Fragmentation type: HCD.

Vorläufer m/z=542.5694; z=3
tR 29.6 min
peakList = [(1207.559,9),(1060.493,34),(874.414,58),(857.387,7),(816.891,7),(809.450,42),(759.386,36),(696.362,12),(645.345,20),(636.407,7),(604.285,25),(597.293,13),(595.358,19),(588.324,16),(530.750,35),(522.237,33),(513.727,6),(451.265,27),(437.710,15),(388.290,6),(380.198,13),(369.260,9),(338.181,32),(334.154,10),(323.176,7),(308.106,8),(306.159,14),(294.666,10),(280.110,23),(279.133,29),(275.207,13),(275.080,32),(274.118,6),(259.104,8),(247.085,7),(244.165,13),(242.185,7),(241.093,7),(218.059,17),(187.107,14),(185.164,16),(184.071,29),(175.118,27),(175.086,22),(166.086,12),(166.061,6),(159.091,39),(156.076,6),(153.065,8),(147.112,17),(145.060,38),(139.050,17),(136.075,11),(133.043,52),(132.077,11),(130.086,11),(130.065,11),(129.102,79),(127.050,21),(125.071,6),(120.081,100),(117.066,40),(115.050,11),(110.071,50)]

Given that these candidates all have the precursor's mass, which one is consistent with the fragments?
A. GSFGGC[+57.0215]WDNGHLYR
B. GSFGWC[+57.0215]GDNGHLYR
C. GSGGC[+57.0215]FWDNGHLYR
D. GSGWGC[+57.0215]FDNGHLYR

Option C, GSGGC[+57.0215]FWDNGHLYR. Matching the b and y ions to the spectrum gives 14 for A, 12 for B, 17 for C and 12 for D.

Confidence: 0.99
Ion assignments: [(110.07, "immonium H"), (115.05, "int(GG)"), (117.07, "a2"), (120.08, "immonium F"), (127.05, "b2-H2O"), (133.04, "immonium C(cam)"), (136.08, "immonium Y"), (145.06, "b2"), (159.09, "immonium W"), (175.12, "y1"), (184.07, "b3-H2O"), (218.06, "int(GC[+57.0215])"), (241.09, "b4-H2O"), (259.10, "b4"), (275.08, "int(GGC[+57.0215])"), (280.11, "int(C[+57.0215]F-CO)"), (294.67, "y4++"), (306.16, "int(FW-CO)"), (308.11, "int(C[+57.0215]F)"), (323.18, "y5++"), (334.15, "int(FW)"), (338.18, "y2"), (380.20, "y6++"), (437.71, "y7++"), (451.27, "y3"), (522.24, "y8-NH3++"), (530.75, "y8++"), (588.32, "y4"), (604.29, "y9++"), (645.35, "y5"), (759.39, "y6"), (857.39, "y7-NH3"), (874.41, "y7"), (1060.49, "y8"), (1207.56, "y9")]